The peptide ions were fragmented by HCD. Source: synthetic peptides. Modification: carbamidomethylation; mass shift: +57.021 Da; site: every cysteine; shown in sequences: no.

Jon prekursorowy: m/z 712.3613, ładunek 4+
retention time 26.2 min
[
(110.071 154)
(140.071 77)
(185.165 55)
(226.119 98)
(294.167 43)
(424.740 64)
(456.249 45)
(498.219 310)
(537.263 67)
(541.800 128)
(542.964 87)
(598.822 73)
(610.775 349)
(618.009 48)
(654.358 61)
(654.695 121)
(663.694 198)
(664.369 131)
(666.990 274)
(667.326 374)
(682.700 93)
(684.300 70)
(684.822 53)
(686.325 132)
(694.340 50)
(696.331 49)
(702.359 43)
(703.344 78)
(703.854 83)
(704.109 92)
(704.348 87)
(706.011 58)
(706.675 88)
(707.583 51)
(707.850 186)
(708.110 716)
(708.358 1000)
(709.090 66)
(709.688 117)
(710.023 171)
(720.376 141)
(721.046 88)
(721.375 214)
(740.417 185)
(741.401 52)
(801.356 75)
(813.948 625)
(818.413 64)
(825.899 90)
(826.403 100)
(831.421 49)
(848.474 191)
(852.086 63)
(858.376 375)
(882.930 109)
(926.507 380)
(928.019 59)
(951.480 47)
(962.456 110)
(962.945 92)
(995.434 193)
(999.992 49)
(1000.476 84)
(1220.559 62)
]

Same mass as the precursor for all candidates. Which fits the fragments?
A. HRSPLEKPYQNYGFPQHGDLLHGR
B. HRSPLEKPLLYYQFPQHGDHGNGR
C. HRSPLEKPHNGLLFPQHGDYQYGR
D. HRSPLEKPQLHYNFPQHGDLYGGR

It's C: HRSPLEKPHNGLLFPQHGDYQYGR. Matching the b and y ions to the spectrum gives 7 for A, 7 for B, 28 for C and 7 for D.

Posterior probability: 99%
Ion assignments:
mz,ion
708.358,p-17^4 M+1
708.110,p-17^4
813.948,b14^2
926.507,b16^2
858.376,y7
667.326,y17^3 M+1
610.775,y10^2
498.219,y8^2
666.990,y17^3
721.375,b19^3 M+1
663.694,b17^3
995.434,y8
848.474,b7
707.850,p-18^4
740.417,b13^2
710.023,y18^3 M+1
110.071,imm(H)
720.376,b6
686.325,y5
541.800,b9^2
709.688,y18^3
882.930,y15^2
826.403,y14^2 M+1
226.119,internal PQ
682.700,b18^3
825.899,y14^2
721.046,b19^3
542.964,b14^3
703.344,b6-17
801.356,y6
598.822,b10^2
684.300,y11^2
424.740,b7^2
1220.559,y10
999.992,y17^2
618.009,b16^3
456.249,b12^3
294.167,b2
702.359,b6-18